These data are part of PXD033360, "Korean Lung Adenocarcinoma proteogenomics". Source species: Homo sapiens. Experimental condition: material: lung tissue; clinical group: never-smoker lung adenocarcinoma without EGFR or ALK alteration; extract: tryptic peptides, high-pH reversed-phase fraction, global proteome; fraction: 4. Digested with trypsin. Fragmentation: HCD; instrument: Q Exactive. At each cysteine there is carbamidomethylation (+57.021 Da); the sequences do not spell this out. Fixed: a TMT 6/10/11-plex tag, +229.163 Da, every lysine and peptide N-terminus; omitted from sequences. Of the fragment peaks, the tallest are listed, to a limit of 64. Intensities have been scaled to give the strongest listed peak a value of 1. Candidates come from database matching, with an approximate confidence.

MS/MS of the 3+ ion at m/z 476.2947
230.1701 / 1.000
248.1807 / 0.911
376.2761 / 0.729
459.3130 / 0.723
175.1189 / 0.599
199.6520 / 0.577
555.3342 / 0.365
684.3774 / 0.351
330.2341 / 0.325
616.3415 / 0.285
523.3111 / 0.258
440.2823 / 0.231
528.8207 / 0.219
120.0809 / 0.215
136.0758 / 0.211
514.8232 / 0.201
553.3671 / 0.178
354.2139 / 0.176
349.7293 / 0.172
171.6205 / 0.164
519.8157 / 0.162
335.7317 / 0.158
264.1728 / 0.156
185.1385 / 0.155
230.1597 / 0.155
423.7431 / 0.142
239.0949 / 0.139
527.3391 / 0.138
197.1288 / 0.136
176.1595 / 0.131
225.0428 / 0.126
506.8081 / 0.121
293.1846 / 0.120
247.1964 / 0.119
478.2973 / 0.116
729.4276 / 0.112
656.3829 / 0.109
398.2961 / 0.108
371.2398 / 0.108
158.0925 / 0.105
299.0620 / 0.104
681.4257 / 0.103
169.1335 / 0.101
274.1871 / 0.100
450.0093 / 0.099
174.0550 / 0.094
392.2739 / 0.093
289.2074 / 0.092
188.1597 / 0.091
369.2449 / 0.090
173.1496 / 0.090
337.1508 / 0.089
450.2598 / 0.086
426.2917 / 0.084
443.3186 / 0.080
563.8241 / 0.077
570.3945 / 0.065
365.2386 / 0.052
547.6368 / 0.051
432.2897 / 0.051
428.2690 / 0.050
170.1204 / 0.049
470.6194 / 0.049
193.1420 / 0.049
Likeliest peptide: RALQLSGTPVR [99%]
Modifications: only the fixed ones
Calculated monoisotopic mass: 1425.8619 Da
Error: +0.3 ppm
Intensity explained: 31%
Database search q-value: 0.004
Source protein: Serine protease HTRA3 (HTRA3, P83110)
Protein positions: 109-119
Organism: Homo sapiens
Order not fixed by the main ion series: R1-L3, S6-G7
Assigned peaks:
230.1701 / 1.000 (cleaved tag)
248.1807 / 0.911 (?)
376.2761 / 0.729 (?)
459.3130 / 0.723 (?)
175.1189 / 0.599 (y1)
199.6520 / 0.577 (?)
555.3342 / 0.365 (?)
684.3774 / 0.351 (?)
330.2341 / 0.325 (?)
616.3415 / 0.285 (y6)
523.3111 / 0.258 (?)
440.2823 / 0.231 (b2-NH3)
528.8207 / 0.219 (b8(2+))
120.0809 / 0.215 (?)
136.0758 / 0.211 (?)
514.8232 / 0.201 (?)
553.3671 / 0.178 (b3-NH3)
354.2139 / 0.176 (y3-NH3)
349.7293 / 0.172 (b4(2+))
171.6205 / 0.164 (?)
519.8157 / 0.162 (b8-H2O(2+))
335.7317 / 0.158 (?)
264.1728 / 0.156 (?)
185.1385 / 0.155 (?)
230.1597 / 0.155 (?)
423.7431 / 0.142 (?)
239.0949 / 0.139 (?)
527.3391 / 0.138 (?)
197.1288 / 0.136 (?)
176.1595 / 0.131 (?)
225.0428 / 0.126 (?)
506.8081 / 0.121 (?)
293.1846 / 0.120 (?)
247.1964 / 0.119 (?)
478.2973 / 0.116 (b7(2+))
729.4276 / 0.112 (y7)
656.3829 / 0.109 (?)
398.2961 / 0.108 (?)
371.2398 / 0.108 (y3)
158.0925 / 0.105 (y1-NH3)
299.0620 / 0.104 (?)
681.4257 / 0.103 (b4-NH3)
169.1335 / 0.101 (?)
274.1871 / 0.100 (y2)
450.0093 / 0.099 (?)
174.0550 / 0.094 (?)
392.2739 / 0.093 (?)
289.2074 / 0.092 (?)
188.1597 / 0.091 (?)
369.2449 / 0.090 (?)
173.1496 / 0.090 (?)
337.1508 / 0.089 (?)
450.2598 / 0.086 (?)
426.2917 / 0.084 (?)
443.3186 / 0.080 (?)
563.8241 / 0.077 (?)
570.3945 / 0.065 (b3)
365.2386 / 0.052 (?)
547.6368 / 0.051 (?)
432.2897 / 0.051 (?)
428.2690 / 0.050 (?)
170.1204 / 0.049 (?)
470.6194 / 0.049 (p-NH3(3+))
193.1420 / 0.049 (?)